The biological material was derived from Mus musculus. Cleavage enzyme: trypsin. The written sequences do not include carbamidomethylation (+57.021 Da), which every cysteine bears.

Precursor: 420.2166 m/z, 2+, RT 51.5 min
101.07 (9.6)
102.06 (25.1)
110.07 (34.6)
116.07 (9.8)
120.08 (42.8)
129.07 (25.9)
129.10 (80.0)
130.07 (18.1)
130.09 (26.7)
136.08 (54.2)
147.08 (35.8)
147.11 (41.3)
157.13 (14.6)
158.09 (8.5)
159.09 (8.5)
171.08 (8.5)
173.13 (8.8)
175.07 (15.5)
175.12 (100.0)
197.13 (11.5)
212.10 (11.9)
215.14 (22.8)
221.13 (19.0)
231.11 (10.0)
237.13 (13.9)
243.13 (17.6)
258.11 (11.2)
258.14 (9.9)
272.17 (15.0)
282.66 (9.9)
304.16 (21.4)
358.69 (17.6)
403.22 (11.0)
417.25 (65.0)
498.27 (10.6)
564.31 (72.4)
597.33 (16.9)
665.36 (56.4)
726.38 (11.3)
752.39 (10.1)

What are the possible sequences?
* SSTFLER (firm)

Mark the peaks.
y1 = 175.12, y2 = 304.16, y3 = 417.25, y4 = 564.31, y4++ = 282.66, y5 = 665.36, y6 = 752.39, b2 = 175.07, y1-NH3 = 158.09, b3-H2O = 258.11, a2 = 147.08, internal-LE-CO = 215.14, internal-LE = 243.13, immonium E = 102.06, immonium F = 120.08

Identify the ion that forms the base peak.
m/z 175.12, ion y1, the last residue (R), charge 1+.